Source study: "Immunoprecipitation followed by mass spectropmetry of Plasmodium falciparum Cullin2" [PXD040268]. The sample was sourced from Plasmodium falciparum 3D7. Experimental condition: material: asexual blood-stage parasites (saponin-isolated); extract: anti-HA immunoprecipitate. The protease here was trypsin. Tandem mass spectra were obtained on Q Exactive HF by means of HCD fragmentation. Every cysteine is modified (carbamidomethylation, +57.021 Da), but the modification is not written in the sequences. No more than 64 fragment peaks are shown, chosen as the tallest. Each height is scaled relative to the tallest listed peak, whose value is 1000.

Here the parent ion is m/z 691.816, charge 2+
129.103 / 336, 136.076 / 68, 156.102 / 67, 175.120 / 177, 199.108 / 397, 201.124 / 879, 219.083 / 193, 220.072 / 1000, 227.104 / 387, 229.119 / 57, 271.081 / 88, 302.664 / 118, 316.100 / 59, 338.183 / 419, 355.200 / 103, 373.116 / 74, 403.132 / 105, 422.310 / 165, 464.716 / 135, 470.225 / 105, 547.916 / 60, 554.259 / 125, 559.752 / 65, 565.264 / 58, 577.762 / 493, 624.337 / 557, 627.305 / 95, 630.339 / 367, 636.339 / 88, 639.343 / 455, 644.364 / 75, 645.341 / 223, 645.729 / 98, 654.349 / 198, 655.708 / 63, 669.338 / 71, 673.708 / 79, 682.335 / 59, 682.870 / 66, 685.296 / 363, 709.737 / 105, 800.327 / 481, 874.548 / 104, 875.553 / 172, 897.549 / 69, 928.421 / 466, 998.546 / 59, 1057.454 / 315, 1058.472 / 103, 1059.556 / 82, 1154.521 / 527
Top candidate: DIPEKDMSEYR (99%)
Modified residues: none | Chemical formula: C58H91N15O22S | Matched intensity: 50% | Cleavages seen: 8 of 10 | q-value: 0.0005 | Protein match: Exported protein 3 (PF3D7_1024800, Q8IJF6) | Residues: 1002-1012 | Protein's organism: Plasmodium falciparum | Neutral mass: 1381.617 Da
Assignments:
201.124 a2
1154.521 y9
577.762 y9^2
800.327 y6
928.421 y7
338.183 y2
199.108 int PE-CO
227.104 int PE
685.296 y5
1057.454 y8
175.120 y1
464.716 y7^2
554.259 y4
470.225 int PEKD
355.200 int PEK
136.076 imm Y
229.119 b2